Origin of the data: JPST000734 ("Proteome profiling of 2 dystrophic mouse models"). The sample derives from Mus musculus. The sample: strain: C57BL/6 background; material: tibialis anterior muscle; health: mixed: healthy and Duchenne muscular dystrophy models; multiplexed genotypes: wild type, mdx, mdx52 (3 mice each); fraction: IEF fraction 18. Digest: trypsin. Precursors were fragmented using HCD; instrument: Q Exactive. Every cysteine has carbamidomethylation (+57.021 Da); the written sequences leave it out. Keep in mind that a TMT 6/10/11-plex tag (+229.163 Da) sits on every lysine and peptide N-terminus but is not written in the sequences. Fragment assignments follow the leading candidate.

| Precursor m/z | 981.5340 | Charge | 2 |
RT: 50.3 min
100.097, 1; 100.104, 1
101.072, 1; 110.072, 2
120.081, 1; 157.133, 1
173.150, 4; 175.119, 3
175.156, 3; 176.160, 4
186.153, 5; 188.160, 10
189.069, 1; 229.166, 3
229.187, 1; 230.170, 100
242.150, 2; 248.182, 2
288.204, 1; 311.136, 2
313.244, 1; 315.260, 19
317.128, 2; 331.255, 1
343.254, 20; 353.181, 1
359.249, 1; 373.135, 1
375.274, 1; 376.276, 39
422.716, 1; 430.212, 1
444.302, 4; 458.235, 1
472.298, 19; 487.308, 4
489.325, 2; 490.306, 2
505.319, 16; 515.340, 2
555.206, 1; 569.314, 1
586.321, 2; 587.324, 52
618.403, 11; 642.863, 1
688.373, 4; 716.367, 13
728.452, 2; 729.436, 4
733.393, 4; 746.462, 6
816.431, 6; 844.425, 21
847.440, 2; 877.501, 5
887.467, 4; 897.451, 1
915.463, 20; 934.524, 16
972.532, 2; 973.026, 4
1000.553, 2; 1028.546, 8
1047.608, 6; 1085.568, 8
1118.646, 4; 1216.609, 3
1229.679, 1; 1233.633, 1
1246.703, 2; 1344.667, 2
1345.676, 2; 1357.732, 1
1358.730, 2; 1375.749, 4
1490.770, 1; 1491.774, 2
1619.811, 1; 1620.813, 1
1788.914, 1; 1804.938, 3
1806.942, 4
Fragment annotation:
376.276 y1
505.319 y2
618.403 y3
746.462 y4
877.501 y5
934.524 y6
1047.608 y7
1118.646 y8
1246.703 y9
1375.749 y10
688.373 y10++
1490.770 y11
1619.811 y12
343.254 b1
472.298 b2
587.324 b3
716.367 b4
844.425 b5
915.463 b6
1028.546 b7
1085.568 b8
1216.609 b9
1344.667 b10
359.249 y1-NH3
487.308 y2-H2O
728.452 y4-H2O
729.436 y4-NH3
1229.679 y9-NH3
1357.732 y10-H2O
1358.730 y10-NH3
569.314 b3-H2O
897.451 b6-H2O
315.260 a1
444.302 a2
816.431 a5
887.467 a6
1000.553 a7
972.532 prec-H2O++
973.026 prec-NH3++
189.069 internal-GM
242.150 internal-QL
317.128 internal-GMQ
373.135 internal-DEQ
430.212 internal-LGMQ
101.072 Imm-Q
230.170 whole tag
1345.676 b10 iso1
1491.774 y11 iso1
1620.813 y12 iso1
Proposed sequence: IEDEQALGMQLQ(deam)K - 99%
Modified residues: deamidation on Q12
Monoisotopic mass: 1961.0545 Da
Intensity explained: 85%
Cleavages seen: 12 of 12
Measured neutral mass: 1961.053 Da
Order not fixed by the main ion series: none